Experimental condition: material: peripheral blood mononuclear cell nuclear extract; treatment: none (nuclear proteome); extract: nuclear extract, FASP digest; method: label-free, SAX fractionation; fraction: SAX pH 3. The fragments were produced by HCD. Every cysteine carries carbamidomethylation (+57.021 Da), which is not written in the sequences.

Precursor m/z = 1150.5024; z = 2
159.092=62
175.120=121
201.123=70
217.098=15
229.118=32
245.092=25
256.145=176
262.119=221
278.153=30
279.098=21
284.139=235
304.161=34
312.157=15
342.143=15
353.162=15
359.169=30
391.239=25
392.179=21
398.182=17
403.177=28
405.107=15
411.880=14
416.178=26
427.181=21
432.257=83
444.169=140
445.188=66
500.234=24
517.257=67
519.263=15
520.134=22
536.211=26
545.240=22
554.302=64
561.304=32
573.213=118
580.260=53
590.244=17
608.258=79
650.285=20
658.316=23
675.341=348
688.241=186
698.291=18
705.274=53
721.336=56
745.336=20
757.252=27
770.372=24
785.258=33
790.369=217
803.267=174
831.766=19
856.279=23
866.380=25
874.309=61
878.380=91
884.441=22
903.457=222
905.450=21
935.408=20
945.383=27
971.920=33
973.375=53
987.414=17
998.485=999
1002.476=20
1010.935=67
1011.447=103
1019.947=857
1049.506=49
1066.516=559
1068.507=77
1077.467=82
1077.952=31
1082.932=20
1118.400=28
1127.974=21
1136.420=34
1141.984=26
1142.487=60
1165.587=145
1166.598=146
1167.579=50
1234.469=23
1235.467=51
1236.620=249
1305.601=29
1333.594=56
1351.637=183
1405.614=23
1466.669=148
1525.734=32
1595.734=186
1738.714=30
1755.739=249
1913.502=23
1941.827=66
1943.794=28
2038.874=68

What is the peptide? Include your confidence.
1. FNPWCEDDAVYLDNEKER - 0.99

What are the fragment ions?
159.092 [immonium W]; 175.120 [y1]; 201.123 [internal-LD-28]; 229.118 [internal-LD]; 245.092 [b2-17]; 256.145 [internal-PW-28]; 262.119 [b2]; 284.139 [internal-PW]; 304.161 [y2]; 342.143 [b3-17]; 359.169 [b3]; 392.179 [internal-YLD]; 398.182 [internal-NPW]; 405.107 [internal-CED]; 432.257 [y3]; 444.169 [internal-PWC]; 517.257 [a4]; 520.134 [internal-CEDD]; 545.240 [b4]; 561.304 [y4]; 573.213 [internal-PWCE]; 658.316 [y5-17]; 675.341 [y5]; 688.241 [b5-17]; 705.274 [b5]; 790.369 [y6]; 803.267 [internal-PWCEDD]; 878.380 [y14(2+)]; 903.457 [y7]; 1010.935 [y16-18(2+)]; 1011.447 [y16-17(2+)]; 1019.947 [y16(2+)]; 1049.506 [y8-17]; 1066.516 [y8]; 1118.400 [b9-17]; 1141.984 [prec-17(2+)]; 1142.487 [prec-17(2+) isotope]; 1165.587 [y9]; 1166.598 [y9 isotope]; 1234.469 [b10]; 1236.620 [y10]; 1351.637 [y11]; 1466.669 [y12]; 1595.734 [y13]; 1738.714 [y14-17]; 1755.739 [y14]; 1941.827 [y15]; 2038.874 [y16]

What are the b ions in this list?
b2, b3, b4, b5 and b10.

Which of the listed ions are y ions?
y1, y2, y3, y4, y5, y6, y7, y8, y9, y10, y11, y12, y13, y14, y15 and y16.